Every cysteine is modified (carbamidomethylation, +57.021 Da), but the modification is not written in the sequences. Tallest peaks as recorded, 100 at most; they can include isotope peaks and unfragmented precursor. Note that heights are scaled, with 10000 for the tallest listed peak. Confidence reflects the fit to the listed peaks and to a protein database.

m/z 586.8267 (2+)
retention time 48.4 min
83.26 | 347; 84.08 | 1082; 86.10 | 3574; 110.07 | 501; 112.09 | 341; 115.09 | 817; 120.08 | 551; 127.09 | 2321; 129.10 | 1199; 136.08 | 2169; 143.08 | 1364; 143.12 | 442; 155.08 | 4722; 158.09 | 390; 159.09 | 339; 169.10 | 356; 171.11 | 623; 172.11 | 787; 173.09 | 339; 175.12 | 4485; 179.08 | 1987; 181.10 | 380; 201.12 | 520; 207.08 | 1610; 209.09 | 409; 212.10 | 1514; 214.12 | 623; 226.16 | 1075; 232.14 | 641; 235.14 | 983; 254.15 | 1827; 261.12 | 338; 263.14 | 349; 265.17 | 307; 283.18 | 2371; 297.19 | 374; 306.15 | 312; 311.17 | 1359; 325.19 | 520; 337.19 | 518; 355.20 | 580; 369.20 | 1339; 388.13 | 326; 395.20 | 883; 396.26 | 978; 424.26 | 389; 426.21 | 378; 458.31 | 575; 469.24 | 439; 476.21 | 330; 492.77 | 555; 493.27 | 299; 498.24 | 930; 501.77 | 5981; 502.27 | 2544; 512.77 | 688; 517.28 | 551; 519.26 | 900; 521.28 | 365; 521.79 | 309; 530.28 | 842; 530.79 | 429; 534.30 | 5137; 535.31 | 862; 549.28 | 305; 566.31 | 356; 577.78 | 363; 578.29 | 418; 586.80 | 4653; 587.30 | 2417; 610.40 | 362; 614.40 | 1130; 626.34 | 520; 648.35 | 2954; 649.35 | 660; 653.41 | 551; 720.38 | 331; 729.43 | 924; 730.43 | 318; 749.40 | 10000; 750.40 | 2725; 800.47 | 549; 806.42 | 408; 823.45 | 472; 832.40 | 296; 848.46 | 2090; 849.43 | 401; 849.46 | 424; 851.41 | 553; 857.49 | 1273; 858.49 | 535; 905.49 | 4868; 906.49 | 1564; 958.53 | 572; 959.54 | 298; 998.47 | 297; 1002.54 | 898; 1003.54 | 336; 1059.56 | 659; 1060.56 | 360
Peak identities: [(86.10, "Imm-L/I"), (112.09, "Imm-R-NH3"), (127.09, "GP-CO internal"), (136.08, "Imm-Y"), (143.12, "a2"), (155.08, "GP internal"), (158.09, "y1-NH3"), (171.11, "b2"), (175.12, "y1"), (201.12, "VT internal"), (212.10, "NP internal"), (235.14, "YV-CO internal"), (254.15, "PGV internal"), (261.12, "PY internal"), (263.14, "YV internal"), (297.19, "a4"), (311.17, "GPGV internal"), (325.19, "b4"), (355.20, "PGVT internal"), (396.26, "a5"), (424.26, "b5"), (469.24, "PGVTN internal"), (476.21, "TNPY internal"), (492.77, "y9-H2O++"), (493.27, "y9-H2O++ M+1"), (501.77, "y9++"), (502.27, "y9++ M+1"), (517.28, "y4-NH3"), (521.28, "y10-H2O++"), (521.79, "y10-H2O++ M+1"), (530.28, "y10++"), (530.79, "y10++ M+1"), (534.30, "y4"), (535.31, "y4 M+1"), (648.35, "y5"), (649.35, "y5 M+1"), (749.40, "y6"), (750.40, "y6 M+1"), (848.46, "y7"), (849.46, "y7 M+1"), (905.49, "y8"), (906.49, "y8 M+1"), (1002.54, "y9"), (1003.54, "y9 M+1"), (1059.56, "y10"), (1060.56, "y10 M+1")]
Candidates: {"LGPGVTNPYVR": "99%"}
Mods: none
Calculated monoisotopic mass: 1171.6350 Da
Precursor mass error: +3.3 ppm
Explained intensity: 64%
Bond coverage: 8 of 10
Protein match: 5,10-methylenetetrahydromethanopterin reductase (mer, A0A7J9P8K4)
Position in protein: 58-68
Measured neutral mass: 1171.639 Da
Residues the ladder does not order: P8-V10

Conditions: The sample derives from Methanococcus maripaludis. Recorded for this sample: strain: JJ (DSM 2067); genome: CP026606; material: cells; medium: McSe medium. Proteins were cut into peptides with trypsin. Acquisition: HCD on Q Exactive.